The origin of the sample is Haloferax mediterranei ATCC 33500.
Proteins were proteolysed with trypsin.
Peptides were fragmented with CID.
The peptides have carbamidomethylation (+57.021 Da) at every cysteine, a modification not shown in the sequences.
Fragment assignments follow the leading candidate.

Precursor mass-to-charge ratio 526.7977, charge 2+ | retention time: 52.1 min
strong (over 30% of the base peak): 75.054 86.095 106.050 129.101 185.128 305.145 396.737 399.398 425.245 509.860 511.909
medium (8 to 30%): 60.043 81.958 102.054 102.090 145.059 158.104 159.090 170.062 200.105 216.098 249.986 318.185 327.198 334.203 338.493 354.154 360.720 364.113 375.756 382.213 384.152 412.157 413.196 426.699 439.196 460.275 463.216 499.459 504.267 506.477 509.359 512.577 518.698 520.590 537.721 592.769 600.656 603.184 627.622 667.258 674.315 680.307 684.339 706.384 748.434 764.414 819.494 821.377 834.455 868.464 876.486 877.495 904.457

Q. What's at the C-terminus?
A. S = serine.

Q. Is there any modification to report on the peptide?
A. No, nothing to report.

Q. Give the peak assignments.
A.
86.095 immonium L/I
106.050 y1
185.128 b2
305.145 y4
102.054 immonium E
216.098 y3-H2O
60.043 immonium S
748.434 b7
876.486 b9

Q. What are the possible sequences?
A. LALEHALAGAS (90%)

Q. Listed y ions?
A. y1 and y4.

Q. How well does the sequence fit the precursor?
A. The m/z calculates to 526.7904, so the error is +13.9 ppm.